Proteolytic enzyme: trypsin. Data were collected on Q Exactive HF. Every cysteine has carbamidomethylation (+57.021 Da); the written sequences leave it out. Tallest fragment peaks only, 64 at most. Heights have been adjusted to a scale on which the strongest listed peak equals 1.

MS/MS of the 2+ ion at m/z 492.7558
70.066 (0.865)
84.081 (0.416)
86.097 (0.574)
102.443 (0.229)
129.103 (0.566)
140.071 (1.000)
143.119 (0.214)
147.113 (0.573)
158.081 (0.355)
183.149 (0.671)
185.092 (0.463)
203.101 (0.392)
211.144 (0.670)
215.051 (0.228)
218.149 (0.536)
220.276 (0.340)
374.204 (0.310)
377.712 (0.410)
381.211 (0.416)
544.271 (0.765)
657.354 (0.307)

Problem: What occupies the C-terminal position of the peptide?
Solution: K, lysine.

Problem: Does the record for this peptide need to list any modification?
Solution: Modifications to report: none.

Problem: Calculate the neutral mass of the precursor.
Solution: Multiplying (m/z − 1.00728) by 2 gives a neutral mass of 983.497 Da.

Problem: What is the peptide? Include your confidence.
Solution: {"ETPLYYAK": 0.99}

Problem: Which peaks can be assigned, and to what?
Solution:
147.113  y(1)
218.149  y(2)
381.211  y(3)
544.271  y(4)
657.354  y(5)
377.712  y(6)++
129.103  y(1)-H2O
203.101  a(2)
183.149  int(PL-CO)
211.144  int(PL)
374.204  int(PLY)
70.066  immonium P
84.081  immonium K-NH3
86.097  immonium L/I

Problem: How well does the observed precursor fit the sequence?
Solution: m/z (calc) = 492.7555; error = +0.7 ppm.

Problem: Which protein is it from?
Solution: Tryptophan synthase beta chain (trpB, Q97P32), residues 59 to 66.